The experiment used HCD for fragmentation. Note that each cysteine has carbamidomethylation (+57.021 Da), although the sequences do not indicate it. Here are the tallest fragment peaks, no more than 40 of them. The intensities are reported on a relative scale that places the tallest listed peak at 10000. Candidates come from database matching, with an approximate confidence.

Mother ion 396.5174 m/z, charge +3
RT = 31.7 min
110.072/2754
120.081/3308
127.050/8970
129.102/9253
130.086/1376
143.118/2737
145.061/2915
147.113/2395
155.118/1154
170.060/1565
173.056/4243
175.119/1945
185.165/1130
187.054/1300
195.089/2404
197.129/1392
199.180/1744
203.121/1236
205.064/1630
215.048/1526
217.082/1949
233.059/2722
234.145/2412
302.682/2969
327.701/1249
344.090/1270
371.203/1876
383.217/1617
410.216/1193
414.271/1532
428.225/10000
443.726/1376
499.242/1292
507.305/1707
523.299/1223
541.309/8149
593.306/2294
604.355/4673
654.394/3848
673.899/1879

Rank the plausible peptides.
  DECELLGHSK [0.99]

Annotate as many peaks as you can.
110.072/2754 [H immonium]
120.081/3308 [unknown]
127.050/8970 [unknown]
129.102/9253 [y1-H2O]
130.086/1376 [y1-NH3]
143.118/2737 [unknown]
145.061/2915 [unknown]
147.113/2395 [y1]
155.118/1154 [unknown]
170.060/1565 [unknown]
173.056/4243 [unknown]
175.119/1945 [unknown]
185.165/1130 [unknown]
187.054/1300 [unknown]
195.089/2404 [unknown]
197.129/1392 [unknown]
199.180/1744 [unknown]
203.121/1236 [unknown]
205.064/1630 [unknown]
215.048/1526 [unknown]
217.082/1949 [a2]
233.059/2722 [unknown]
234.145/2412 [y2]
302.682/2969 [unknown]
327.701/1249 [y6++]
344.090/1270 [unknown]
371.203/1876 [y3]
383.217/1617 [y7-H2O++]
410.216/1193 [y4-H2O]
414.271/1532 [unknown]
428.225/10000 [y4]
443.726/1376 [unknown]
499.242/1292 [unknown]
507.305/1707 [unknown]
523.299/1223 [y5-H2O]
541.309/8149 [y5]
593.306/2294 [unknown]
604.355/4673 [unknown]
654.394/3848 [y6]
673.899/1879 [unknown]

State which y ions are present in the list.
y1, y2, y3, y4, y5 and y6.